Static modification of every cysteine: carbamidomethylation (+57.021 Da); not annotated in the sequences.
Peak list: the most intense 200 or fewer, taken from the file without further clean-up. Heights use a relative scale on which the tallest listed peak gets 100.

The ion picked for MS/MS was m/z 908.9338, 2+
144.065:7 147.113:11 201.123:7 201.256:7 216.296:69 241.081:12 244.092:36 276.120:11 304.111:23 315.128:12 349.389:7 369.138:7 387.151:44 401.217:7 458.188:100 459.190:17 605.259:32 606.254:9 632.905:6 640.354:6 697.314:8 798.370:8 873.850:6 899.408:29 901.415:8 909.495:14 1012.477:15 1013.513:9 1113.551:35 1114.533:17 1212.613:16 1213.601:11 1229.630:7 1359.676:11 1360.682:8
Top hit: (+42.01)-TDQAFVTLTTNDSYAK (very strong)
Mods: acetylation on the N-terminus
Chemical formula: C79H121N19O30
Monoisotopic mass: 1815.8527 Da
Backbone bonds with an ion: 9 of 15
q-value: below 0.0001
From protein: glycogenin glucosyltransferase (GYG1, A0A3Q1M6X0)
Species: Bos taurus
Order not fixed by the main ion series: D2-Q3, T7-L8, N11-A15
Marked peaks:
147.113	y1
697.314	y6
798.370	y7
899.408	y8
1113.551	y10
1212.613	y11
1359.676	y12
144.065	b1
387.151	b3
458.188	b4
605.259	b5
201.123	y2-NH3
241.081	b2-H2O
369.138	b3-H2O
244.092	int DQ
315.128	int DQA
459.190	b4 13C
1360.682	y12 13C

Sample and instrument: The sample comes from Bos taurus. The sample: material: anterior pituitary; time: 21 weeks of age. Enzyme: trypsin. Which instrument and fragmentation? Q Exactive HF and HCD.